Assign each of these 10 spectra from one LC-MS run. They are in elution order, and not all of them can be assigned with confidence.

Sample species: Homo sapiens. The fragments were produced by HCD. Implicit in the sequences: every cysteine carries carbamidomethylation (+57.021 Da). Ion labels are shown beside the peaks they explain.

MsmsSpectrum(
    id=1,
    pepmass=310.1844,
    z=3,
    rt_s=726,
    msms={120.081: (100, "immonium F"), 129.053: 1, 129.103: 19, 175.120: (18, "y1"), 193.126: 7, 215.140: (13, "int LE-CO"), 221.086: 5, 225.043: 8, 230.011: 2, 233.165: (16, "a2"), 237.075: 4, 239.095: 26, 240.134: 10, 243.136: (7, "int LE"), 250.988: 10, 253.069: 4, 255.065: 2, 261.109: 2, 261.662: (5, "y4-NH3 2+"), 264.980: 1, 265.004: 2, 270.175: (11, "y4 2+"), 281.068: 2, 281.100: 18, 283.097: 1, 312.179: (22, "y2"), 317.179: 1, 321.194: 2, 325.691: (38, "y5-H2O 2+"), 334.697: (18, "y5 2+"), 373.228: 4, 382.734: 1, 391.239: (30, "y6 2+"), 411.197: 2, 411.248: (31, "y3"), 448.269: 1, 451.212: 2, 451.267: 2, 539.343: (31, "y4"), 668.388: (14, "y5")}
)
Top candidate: FLEKVHR
Confidence: 99%
Alternatives: n/a
Mods: none | Mass error: +2.5 ppm | Protein match: Ethanolamine-phosphate cytidylyltransferase (PCYT2, Q99447) | Position in protein: 232-238

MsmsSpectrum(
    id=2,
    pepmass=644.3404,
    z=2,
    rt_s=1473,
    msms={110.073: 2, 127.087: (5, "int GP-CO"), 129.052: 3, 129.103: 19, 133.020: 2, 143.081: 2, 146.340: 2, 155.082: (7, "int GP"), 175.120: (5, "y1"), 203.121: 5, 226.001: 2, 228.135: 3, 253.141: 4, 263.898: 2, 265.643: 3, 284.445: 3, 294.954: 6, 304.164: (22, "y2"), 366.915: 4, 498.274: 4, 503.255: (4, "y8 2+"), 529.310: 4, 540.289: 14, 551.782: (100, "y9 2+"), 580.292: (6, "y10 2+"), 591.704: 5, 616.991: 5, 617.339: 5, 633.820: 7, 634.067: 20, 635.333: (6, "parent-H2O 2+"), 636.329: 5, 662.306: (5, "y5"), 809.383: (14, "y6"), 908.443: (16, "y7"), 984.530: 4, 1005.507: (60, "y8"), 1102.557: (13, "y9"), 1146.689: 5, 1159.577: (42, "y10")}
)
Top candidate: KGPPVFTQEER
Confidence: 99%
Alternatives: n/a
Mods: none | Mass error: +3.4 ppm | Protein match: Ethanolamine-phosphate cytidylyltransferase (PCYT2, Q99447) | Position in protein: 66-76

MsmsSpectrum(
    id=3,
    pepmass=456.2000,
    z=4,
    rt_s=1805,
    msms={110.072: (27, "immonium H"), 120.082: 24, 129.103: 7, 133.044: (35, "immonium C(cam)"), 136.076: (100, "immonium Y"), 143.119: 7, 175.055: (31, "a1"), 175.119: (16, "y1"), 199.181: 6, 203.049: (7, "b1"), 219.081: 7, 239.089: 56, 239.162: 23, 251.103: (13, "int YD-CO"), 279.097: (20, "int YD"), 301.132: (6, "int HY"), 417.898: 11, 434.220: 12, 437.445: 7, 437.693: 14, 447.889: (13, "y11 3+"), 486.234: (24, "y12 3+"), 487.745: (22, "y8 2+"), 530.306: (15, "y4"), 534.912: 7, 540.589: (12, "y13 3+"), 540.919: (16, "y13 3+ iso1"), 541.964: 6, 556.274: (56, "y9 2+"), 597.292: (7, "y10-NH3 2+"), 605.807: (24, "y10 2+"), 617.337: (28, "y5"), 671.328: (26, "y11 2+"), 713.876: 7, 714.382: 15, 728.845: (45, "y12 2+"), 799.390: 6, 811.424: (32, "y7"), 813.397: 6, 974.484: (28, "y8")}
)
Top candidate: [Acetyl]-CYDMVHYGHSNQLR
Confidence: 99%
Alternatives: n/a
Mods: acetylation on the N-terminus | Mass error: -0.8 ppm | Protein match: Ethanolamine-phosphate cytidylyltransferase (PCYT2, Q99447) | Position in protein: 30-43

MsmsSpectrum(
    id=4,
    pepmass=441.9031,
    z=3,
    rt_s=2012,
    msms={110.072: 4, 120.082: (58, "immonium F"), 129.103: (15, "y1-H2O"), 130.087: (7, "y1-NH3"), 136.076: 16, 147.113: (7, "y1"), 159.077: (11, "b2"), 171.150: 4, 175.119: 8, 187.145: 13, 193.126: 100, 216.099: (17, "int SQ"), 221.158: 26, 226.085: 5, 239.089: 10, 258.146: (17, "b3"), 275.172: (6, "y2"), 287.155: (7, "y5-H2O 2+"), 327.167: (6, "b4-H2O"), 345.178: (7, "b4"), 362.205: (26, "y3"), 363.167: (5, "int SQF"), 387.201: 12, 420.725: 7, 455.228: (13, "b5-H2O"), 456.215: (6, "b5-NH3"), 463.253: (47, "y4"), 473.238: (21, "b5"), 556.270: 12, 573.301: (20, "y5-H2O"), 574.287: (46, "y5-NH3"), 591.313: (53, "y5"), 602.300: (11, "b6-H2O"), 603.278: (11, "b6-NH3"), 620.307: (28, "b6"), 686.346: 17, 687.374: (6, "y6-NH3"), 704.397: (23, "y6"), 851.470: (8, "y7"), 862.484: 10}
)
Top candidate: TGVSQFLQTSQK
Confidence: 99%
Alternatives: n/a
Mods: none | Mass error: +3.3 ppm | Protein match: Ethanolamine-phosphate cytidylyltransferase (PCYT2, Q99447) | Position in protein: 188-199

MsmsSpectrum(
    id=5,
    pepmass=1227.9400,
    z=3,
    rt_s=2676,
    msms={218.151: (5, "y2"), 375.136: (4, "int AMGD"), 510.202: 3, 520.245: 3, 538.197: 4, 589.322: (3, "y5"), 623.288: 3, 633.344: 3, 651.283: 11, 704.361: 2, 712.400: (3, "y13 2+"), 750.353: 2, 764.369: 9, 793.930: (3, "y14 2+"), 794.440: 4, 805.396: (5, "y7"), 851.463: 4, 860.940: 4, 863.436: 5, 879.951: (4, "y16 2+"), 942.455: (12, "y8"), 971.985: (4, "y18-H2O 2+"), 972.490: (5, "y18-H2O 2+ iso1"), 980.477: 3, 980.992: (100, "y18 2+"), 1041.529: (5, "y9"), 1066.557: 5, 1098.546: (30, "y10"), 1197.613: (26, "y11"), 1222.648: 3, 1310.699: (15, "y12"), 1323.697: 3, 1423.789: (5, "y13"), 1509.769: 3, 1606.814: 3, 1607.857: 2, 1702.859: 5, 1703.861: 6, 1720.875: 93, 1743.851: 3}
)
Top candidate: [Carbamyl]-MVHYGHSNQLRQARAMGDYLIVGVHTDEEIAK
Confidence: 90%
Alternatives: n/a
Mods: carbamylation on the N-terminus | Mass error: +1.1 ppm | Protein match: Ethanolamine-phosphate cytidylyltransferase (PCYT2, Q99447) | Position in protein: 33-64

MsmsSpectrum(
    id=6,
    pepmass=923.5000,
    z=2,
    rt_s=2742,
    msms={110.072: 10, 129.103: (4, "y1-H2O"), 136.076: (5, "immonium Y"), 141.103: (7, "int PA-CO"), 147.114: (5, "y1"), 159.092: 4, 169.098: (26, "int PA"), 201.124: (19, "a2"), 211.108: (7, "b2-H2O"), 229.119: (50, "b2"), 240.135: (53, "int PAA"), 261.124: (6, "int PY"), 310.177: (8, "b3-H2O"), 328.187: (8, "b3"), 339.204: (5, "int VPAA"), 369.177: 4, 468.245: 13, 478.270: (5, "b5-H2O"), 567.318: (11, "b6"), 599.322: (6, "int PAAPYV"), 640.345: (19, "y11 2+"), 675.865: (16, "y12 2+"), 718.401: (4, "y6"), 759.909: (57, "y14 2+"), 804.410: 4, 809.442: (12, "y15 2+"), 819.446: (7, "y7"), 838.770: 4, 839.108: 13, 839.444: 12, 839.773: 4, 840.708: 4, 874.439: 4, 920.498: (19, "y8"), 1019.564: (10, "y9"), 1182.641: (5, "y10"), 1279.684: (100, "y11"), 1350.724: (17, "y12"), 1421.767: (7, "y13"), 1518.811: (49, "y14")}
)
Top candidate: EVVPAAPYVTTLETLDK
Confidence: 99%
Alternatives: n/a
Mods: none | Mass error: +4.5 ppm | Protein match: Ethanolamine-phosphate cytidylyltransferase (PCYT2, Q99447) | Position in protein: 88-104

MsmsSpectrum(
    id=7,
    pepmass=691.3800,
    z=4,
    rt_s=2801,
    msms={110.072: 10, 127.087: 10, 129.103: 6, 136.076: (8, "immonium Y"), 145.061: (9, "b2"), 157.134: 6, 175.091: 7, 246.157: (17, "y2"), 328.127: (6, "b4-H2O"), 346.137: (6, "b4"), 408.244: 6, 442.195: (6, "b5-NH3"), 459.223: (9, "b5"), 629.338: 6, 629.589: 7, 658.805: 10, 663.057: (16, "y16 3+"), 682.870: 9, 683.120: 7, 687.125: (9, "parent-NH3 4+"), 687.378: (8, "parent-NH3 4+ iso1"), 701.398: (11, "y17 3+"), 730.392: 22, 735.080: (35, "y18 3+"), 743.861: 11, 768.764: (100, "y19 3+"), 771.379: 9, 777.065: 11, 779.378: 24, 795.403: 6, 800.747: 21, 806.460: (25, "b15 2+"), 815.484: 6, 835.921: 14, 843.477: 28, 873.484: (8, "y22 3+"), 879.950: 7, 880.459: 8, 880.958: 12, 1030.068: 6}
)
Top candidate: SGSNLTTDLIVQRIITNRLEYEAR
Confidence: 90%
Alternatives: n/a
Mods: none | Mass error: +6.7 ppm | Protein match: Ethanolamine-phosphate cytidylyltransferase (PCYT2, Q99447) | Position in protein: 336-359

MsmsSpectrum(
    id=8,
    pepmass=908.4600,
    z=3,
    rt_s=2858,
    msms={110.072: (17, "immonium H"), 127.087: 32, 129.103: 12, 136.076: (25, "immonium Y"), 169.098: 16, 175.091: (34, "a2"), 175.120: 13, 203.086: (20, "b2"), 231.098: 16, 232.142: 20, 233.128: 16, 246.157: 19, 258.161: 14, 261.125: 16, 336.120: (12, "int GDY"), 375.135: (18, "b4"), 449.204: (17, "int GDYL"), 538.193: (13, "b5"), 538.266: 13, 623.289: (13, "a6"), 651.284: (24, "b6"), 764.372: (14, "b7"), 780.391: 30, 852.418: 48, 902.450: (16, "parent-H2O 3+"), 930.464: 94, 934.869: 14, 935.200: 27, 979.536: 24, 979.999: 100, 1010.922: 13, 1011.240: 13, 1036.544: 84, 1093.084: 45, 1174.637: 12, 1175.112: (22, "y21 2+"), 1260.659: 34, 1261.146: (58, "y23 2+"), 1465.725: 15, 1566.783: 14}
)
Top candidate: AMGDYLIVGVHTDEEIAKHKGPPVF
Confidence: 60%
Alternatives: n/a

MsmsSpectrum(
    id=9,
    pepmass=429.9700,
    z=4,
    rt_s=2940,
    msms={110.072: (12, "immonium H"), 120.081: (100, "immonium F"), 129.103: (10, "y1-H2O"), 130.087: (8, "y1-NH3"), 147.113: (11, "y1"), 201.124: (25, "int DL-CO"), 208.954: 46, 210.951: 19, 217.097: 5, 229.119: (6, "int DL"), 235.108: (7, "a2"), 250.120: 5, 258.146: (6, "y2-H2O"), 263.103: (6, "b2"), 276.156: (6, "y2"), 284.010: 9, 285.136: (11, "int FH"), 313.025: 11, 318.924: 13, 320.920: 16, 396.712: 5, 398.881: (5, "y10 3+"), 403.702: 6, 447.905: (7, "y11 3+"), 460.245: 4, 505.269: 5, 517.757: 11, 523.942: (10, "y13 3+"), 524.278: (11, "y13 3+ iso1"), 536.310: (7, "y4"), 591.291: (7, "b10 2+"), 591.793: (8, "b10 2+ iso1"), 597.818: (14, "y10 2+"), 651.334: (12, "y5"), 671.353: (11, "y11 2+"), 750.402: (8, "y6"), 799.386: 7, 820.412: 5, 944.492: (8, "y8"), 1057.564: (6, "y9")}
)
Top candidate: FDLFHIGHVDFLEK
Confidence: 90%
Alternatives: n/a
Mods: none | Mass error: -9.4 ppm | Protein match: Ethanolamine-phosphate cytidylyltransferase (PCYT2, Q99447) | Position in protein: 222-235

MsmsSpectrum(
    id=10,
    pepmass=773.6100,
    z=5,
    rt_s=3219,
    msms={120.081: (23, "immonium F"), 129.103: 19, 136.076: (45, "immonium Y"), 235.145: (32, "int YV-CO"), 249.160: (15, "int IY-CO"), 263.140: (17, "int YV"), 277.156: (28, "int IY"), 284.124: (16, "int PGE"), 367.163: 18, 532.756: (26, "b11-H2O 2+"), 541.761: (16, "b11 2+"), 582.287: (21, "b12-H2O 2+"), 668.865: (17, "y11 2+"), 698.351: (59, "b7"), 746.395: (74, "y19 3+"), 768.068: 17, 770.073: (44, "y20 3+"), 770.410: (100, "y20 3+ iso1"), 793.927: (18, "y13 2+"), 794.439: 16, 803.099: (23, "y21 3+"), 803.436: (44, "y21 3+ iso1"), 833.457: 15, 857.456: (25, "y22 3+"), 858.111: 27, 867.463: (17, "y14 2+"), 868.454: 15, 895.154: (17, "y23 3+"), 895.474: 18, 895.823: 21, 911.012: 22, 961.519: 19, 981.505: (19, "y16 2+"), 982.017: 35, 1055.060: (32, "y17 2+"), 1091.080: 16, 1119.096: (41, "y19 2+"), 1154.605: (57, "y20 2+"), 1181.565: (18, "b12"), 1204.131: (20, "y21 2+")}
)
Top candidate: ASGKEPQPGETVIYVAGAFDLFHIGHVDFLEKVHR
Confidence: 90%
Alternatives: n/a
Mods: none | Mass error: +8.8 ppm | Protein match: Ethanolamine-phosphate cytidylyltransferase (PCYT2, Q99447) | Position in protein: 204-238